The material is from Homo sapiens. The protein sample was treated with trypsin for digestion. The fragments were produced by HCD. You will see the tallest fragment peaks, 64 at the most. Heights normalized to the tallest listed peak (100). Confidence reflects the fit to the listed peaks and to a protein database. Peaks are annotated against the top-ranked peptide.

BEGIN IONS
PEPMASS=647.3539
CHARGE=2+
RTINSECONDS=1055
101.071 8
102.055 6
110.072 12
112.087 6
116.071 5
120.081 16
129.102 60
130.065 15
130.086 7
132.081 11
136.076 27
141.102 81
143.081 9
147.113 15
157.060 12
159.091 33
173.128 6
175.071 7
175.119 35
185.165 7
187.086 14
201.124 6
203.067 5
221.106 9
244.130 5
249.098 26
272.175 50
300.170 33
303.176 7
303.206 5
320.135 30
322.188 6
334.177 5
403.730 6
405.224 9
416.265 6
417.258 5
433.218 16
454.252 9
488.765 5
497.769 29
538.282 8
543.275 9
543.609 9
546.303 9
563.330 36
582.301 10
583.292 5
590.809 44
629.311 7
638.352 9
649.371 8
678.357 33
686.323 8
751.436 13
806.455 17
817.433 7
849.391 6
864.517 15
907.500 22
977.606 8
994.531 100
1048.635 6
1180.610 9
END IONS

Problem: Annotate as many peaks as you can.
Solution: 994.531 is y8, 272.175 is a2, 590.809 is y9²⁺, 563.330 is y4, 175.119 is y1, 300.170 is b2, 678.357 is y5, 159.091 is immonium W, 497.769 is y8²⁺, 907.500 is y7, 806.455 is y6, 120.081 is immonium F, 582.301 is y9-NH3²⁺, 546.303 is y4-NH3, 454.252 is y7²⁺, 1180.610 is y9, 638.352 is precursor-H2O²⁺, 101.071 is immonium Q, 303.176 is y2, 403.730 is y6²⁺, 416.265 is y3, 112.087 is immonium R-NH3, 488.765 is y8-H2O²⁺, 244.130 is int. KD

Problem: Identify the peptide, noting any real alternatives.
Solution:
#1 IWSTKDFLQR	confident, 99%

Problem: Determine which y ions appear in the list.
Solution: y1, y2, y3, y4, y5, y6, y7, y8 and y9.

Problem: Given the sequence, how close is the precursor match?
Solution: With a calculated m/z of 647.3511, the error comes to +4.3 ppm.

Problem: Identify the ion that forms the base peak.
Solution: The peak at m/z 994.531 is assigned to y8, which represents the last 8 residues (STKDFLQR), charge 1+.